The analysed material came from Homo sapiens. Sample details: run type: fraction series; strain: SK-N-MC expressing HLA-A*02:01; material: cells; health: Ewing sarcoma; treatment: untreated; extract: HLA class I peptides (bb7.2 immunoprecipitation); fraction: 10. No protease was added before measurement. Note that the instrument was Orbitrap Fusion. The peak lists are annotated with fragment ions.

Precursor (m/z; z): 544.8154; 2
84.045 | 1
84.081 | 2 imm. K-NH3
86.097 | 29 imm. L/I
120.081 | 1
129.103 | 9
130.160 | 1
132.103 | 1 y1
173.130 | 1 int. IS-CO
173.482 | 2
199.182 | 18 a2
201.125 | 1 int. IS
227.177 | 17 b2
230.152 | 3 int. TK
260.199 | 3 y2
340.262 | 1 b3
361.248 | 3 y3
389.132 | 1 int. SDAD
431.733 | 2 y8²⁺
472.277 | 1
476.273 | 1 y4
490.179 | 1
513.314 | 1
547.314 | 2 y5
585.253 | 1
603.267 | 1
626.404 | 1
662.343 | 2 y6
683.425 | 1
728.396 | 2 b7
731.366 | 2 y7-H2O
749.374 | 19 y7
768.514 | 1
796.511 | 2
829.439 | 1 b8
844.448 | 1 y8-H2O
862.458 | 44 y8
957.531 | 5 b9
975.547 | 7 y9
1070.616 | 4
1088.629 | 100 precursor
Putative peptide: ILISDADTKL [firm]
Monoisotopic mass: 1087.6125 Da
Explained intensity: 90%
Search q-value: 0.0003